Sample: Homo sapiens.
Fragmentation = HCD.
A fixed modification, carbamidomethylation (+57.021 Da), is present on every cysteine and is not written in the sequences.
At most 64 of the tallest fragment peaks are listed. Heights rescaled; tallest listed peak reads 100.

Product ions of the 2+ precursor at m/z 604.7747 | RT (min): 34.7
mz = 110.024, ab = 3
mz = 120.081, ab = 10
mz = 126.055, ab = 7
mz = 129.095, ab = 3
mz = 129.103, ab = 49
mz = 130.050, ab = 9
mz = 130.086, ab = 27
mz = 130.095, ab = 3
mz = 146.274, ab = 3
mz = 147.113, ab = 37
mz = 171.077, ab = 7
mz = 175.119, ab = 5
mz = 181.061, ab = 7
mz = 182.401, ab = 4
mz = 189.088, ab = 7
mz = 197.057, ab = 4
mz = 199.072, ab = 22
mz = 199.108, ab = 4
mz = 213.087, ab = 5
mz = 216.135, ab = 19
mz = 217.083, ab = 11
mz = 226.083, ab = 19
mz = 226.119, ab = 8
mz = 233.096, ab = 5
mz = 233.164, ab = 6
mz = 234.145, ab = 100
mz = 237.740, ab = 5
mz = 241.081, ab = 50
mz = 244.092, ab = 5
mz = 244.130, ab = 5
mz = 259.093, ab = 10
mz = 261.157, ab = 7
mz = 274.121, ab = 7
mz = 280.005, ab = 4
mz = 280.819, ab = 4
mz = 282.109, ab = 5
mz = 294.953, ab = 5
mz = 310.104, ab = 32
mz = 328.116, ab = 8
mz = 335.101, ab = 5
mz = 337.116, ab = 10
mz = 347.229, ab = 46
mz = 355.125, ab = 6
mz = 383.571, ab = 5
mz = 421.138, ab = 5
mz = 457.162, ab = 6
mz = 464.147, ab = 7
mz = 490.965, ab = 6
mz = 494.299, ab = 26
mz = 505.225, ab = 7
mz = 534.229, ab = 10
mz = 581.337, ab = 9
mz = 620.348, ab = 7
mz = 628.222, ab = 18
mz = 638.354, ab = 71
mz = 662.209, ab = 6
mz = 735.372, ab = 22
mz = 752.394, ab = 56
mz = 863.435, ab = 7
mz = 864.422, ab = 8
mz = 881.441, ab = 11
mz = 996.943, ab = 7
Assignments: 147.11 -> y1 | 234.15 -> y2 | 347.23 -> y3 | 494.30 -> y4 | 581.34 -> y5 | 638.35 -> y6 | 752.39 -> y7 | 881.44 -> y8 | 199.07 -> b2 | 328.12 -> b3 | 457.16 -> b4 | 628.22 -> b6 | 129.10 -> y1-18 | 130.09 -> y1-17 | 216.14 -> y2-18 | 620.35 -> y6-18 | 735.37 -> y7-17 | 863.44 -> y8-18 | 864.42 -> y8-17 | 181.06 -> b2-18 | 310.10 -> b3-18 | 171.08 -> a2 | 189.09 -> SE-28 internal | 217.08 -> SE internal | 226.08 -> EN-18 internal | 241.08 -> EE-18 internal | 244.09 -> EN internal | 259.09 -> EE internal | 120.08 -> immonium F
Assignment: [Gln->pyro-Glu]-QSEENGSFLSK
Conf.: firm
Runners-up: none in contention
Molecular formula: C51H77N13O21